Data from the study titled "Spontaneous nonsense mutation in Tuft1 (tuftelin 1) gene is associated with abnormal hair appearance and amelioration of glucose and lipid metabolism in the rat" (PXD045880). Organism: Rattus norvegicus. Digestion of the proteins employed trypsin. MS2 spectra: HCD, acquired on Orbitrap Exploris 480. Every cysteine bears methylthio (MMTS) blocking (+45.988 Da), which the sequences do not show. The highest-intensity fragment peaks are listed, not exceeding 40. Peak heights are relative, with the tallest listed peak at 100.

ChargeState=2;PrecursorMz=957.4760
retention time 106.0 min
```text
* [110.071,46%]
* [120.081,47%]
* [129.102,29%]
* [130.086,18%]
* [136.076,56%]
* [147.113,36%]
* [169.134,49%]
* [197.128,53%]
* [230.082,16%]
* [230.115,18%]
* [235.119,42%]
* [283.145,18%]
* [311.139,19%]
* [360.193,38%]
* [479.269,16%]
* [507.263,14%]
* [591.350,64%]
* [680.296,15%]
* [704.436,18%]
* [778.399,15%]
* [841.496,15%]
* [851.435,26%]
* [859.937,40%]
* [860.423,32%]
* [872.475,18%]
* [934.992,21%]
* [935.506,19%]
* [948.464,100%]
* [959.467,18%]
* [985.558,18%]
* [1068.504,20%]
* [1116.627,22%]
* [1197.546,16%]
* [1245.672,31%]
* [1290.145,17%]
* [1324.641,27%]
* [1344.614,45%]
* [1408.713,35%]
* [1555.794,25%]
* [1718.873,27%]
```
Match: HPLTLEDVWDIDEGFK
Probability correct: 0.60
Next best: none
Precursor neutral mass: 1912.937 Da
Annotation: 110.071 is imm H; 120.081 is imm F; 129.102 is y1-H2O; 130.086 is y1-NH3; 147.113 is y1; 235.119 is b2; 948.464 is parent-H2O²⁺
Likely also present: ELTQVFEFQLASEDMK [z=2] - 680.296 is y6; 1068.504 is y9; 1197.546 is y10; 1344.614 is y11